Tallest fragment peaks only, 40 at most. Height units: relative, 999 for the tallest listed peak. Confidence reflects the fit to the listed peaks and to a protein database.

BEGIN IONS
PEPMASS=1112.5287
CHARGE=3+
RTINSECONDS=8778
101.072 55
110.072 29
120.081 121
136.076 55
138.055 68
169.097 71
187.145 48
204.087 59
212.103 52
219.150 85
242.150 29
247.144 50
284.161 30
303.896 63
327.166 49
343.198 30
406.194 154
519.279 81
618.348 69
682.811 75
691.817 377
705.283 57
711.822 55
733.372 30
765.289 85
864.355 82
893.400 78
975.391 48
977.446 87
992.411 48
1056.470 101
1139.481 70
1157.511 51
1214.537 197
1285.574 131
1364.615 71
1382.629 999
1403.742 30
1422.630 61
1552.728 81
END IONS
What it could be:
1. VFNNDDWTFSLTLQTGLPAGTYC(cam)DVISGDK selected as M+1 | high
Elemental formula: C148H220N36O50S | Matched intensity: 83% | Cleavages seen: 15 of 29 | Order not fixed by the main ion series: V1-F2, N3-D6, W7-T8, S10-T15, G16-L17, S27-K30
Peak assignments: immonium Q 101.07 | immonium F 120.08 | immonium Y 136.08 | int. PA 169.10 | a(2) 219.15 | int. LQ 242.15 | b(2) 247.14 | int. PAGT 327.17 | int. TLQ 343.20 | y(4) 406.19 | y(5) 519.28 | y(6) 618.35 | y(13)-H2O^2 682.81 | y(13)^2 691.82 | b(6) 705.28 | y(7) 733.37 | y(8) 893.40 | b(8)-NH3 975.39 | b(8) 992.41 | y(9) 1056.47 | b(9) 1139.48 | y(10) 1157.51 | y(11) 1214.54 | y(12) 1285.57 | y(13)-H2O 1364.62 | y(13) 1382.63 | b(12)-H2O 1422.63 | y(15) 1552.73

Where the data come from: Sample: Homo sapiens. Sample details: material: stimulated saliva; extract: LysC and trypsin digest; method: nano-LC C18 reversed phase, Q Exactive HF, top12 DDA HCD. The experiment used HCD for fragmentation.